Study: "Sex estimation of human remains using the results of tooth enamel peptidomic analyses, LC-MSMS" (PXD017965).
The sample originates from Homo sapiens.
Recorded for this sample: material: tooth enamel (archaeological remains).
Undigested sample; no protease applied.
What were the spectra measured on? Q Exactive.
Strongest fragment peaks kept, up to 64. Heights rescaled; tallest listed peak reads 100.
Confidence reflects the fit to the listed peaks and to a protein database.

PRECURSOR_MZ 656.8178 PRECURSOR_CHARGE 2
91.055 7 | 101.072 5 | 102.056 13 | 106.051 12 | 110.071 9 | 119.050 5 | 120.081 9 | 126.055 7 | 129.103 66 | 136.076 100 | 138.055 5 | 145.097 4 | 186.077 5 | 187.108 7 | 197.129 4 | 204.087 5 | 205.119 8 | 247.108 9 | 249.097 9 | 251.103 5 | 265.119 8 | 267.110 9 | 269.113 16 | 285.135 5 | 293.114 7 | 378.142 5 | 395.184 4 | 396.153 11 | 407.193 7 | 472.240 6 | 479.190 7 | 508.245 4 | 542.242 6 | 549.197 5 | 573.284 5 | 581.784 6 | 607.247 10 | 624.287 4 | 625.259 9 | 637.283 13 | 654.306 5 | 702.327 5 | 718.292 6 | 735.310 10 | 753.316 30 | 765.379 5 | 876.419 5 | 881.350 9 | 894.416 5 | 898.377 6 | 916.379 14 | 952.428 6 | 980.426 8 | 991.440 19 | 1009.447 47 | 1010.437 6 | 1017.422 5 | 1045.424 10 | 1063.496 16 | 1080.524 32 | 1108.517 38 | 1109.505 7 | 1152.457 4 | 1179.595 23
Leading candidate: KYDTEKEDVVS (99%)
Mods: none
Formula: C56H89N13O23
Monoisotopic mass: 1311.6194 Da
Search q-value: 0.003
Protein: Matrix metalloproteinase-20 (MMP20, O60882)
Residues: 463-473
Taxon: Homo sapiens
Annotation:
91.055 7 [unassigned] | 101.072 5 [unassigned] | 102.056 13 [imm E] | 106.051 12 [y1] | 110.071 9 [unassigned] | 119.050 5 [unassigned] | 120.081 9 [unassigned] | 126.055 7 [unassigned] | 129.103 66 [unassigned] | 136.076 100 [imm Y] | 138.055 5 [unassigned] | 145.097 4 [unassigned] | 186.077 5 [unassigned] | 187.108 7 [y2-H2O] | 197.129 4 [unassigned] | 204.087 5 [unassigned] | 205.119 8 [y2] | 247.108 9 [unassigned] | 249.097 9 [unassigned] | 251.103 5 [unassigned] | 265.119 8 [unassigned] | 267.110 9 [unassigned] | 269.113 16 [unassigned] | 285.135 5 [unassigned] | 293.114 7 [unassigned] | 378.142 5 [unassigned] | 395.184 4 [unassigned] | 396.153 11 [unassigned] | 407.193 7 [b3] | 472.240 6 [int KEDV] | 479.190 7 [unassigned] | 508.245 4 [b4] | 542.242 6 [unassigned] | 549.197 5 [unassigned] | 573.284 5 [unassigned] | 581.784 6 [unassigned] | 607.247 10 [unassigned] | 624.287 4 [unassigned] | 625.259 9 [unassigned] | 637.283 13 [b5] | 654.306 5 [unassigned] | 702.327 5 [unassigned] | 718.292 6 [unassigned] | 735.310 10 [unassigned] | 753.316 30 [unassigned] | 765.379 5 [b6] | 876.419 5 [unassigned] | 881.350 9 [unassigned] | 894.416 5 [b7] | 898.377 6 [unassigned] | 916.379 14 [unassigned] | 952.428 6 [unassigned] | 980.426 8 [unassigned] | 991.440 19 [b8-H2O] | 1009.447 47 [b8] | 1010.437 6 [unassigned] | 1017.422 5 [unassigned] | 1045.424 10 [unassigned] | 1063.496 16 [unassigned] | 1080.524 32 [a9] | 1108.517 38 [b9] | 1109.505 7 [unassigned] | 1152.457 4 [unassigned] | 1179.595 23 [unassigned]